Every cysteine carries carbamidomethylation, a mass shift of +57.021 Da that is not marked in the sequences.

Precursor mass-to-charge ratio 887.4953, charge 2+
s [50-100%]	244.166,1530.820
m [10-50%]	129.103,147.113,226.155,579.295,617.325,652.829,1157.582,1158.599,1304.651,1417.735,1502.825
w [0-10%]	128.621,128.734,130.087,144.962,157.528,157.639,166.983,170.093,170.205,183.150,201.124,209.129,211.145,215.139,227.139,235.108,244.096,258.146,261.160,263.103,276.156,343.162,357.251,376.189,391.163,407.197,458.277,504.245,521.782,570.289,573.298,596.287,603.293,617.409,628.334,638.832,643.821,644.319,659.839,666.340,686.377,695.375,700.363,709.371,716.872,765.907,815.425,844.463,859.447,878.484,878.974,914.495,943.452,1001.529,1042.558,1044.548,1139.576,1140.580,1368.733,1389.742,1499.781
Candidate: ITSRDIEVQDFLIPK
Certainty: confident, 99%
PTMs: none
Elemental formula: C80H132N20O25
Explained intensity: 82%
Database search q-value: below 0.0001
Precursor neutral mass: 1772.976 Da
Order taken from the database: I1-T2, S3-R4, I6-E7
Annotated peaks: {"y1-H2O+": 129.10, "y1-NH3+": 130.09, "y1+": 147.11, "int. IP-CO": 183.15, "int. IP": 211.15, "b2+": 215.14, "y2-H2O+": 226.16, "y2-NH3+": 227.14, "int. DF-CO": 235.11, "int. QD": 244.10, "y2+": 244.17, "int. FL": 261.16, "int. DF": 263.10, "int. VQD": 343.16, "y3+": 357.25, "int. DFL": 376.19, "int. QDF": 391.16, "b4+": 458.28, "int. QDFL": 504.25, "b9++": 521.78, "b10-H2O++": 570.29, "b5+": 573.30, "b10++": 579.30, "y5+": 617.41, "b11-H2O++": 643.82, "b11-NH3++": 644.32, "b11++": 652.83, "b12-H2O++": 700.36, "b12++": 709.37, "b13++": 765.91, "b7+": 815.43, "precursor-H2O++": 878.48, "precursor-NH3++": 878.97, "b8+": 914.50, "b9+": 1042.56, "b10-H2O+": 1139.58, "b10-H2O+ M+1": 1140.58, "b10+": 1157.58, "b11+": 1304.65, "a12+": 1389.74, "b12+": 1417.74, "a13+": 1502.83, "b13+": 1530.82}

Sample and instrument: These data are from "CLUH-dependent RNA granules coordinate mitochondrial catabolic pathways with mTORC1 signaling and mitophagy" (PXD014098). Species of origin: Mus musculus. Recorded for this sample: material: primary hepatocytes; genotype: liver-specific Cluh knockout. Digestion enzyme: trypsin. Acquisition: HCD on Q Exactive.